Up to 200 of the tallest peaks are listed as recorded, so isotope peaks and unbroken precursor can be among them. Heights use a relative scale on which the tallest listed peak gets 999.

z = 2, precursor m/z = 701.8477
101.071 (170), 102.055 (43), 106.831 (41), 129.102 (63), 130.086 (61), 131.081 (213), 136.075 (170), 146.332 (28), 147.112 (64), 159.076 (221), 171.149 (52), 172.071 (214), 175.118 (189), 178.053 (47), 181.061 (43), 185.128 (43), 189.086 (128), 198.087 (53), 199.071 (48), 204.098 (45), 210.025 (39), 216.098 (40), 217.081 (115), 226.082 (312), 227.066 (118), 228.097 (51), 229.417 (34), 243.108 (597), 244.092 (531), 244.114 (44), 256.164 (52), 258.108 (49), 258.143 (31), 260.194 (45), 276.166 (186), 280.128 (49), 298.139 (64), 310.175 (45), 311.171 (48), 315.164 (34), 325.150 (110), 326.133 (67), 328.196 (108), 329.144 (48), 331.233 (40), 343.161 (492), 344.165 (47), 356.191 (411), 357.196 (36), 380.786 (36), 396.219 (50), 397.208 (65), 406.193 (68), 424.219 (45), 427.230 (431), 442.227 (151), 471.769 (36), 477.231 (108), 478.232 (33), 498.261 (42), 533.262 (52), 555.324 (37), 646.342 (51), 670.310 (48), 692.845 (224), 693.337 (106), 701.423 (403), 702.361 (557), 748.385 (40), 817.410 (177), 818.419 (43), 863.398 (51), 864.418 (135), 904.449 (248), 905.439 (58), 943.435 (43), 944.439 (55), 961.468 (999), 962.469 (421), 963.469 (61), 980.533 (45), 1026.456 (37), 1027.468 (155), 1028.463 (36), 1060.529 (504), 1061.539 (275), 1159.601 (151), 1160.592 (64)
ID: QDVVGSGNLQETR 0.99
Mods: none
Formula: C56H95N19O23
Calculated monoisotopic mass: 1401.6848 Da
Mass error: -2.8 ppm
Share of listed intensity explained: 56%
Bond coverage: 9 of 12
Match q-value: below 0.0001
Organism: Saccharomyces cerevisiae
Residues whose order the peaks leave open: Q1-D2, G7-N8, Q10-E11
Matched peaks: 961.468: y9 | 244.092: b2 | 1060.529: y10 | 343.161: b3 | 962.469: y9 13C | 356.191: int. NLQ | 226.082: b2-H2O | 1061.539: y10 13C | 904.449: y8 | 692.845: precursor-H2O++ | 172.071: int. GN | 175.118: y1 | 276.166: y2 | 817.410: y7 | 101.071: a1 | 442.227: b4 | 1159.601: y11 | 227.066: b2-NH3 | 325.150: b3-H2O | 693.337: precursor-NH3++ | 326.133: b3-NH3 | 963.469: y9 13C2 | 944.439: y9-NH3 | 533.262: y4 | 256.164: int. VVG | 646.342: y5 | 258.108: int. QE | 344.165: b3 13C | 424.219: b4-H2O | 102.055: Imm-E | 818.419: y7 13C | 216.098: a2 | 357.196: int. NLQ 13C | 315.164: a3

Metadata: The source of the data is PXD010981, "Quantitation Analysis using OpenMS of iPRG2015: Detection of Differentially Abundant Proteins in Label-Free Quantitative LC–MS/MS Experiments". The sample comes from Saccharomyces cerevisiae. The sample: strain: S288c (ATCC 204508); material: tryptic digest of whole cells with spiked-in protein digests; spike-in mixture: sample 1. Protease: trypsin. Acquired on Q Exactive with HCD.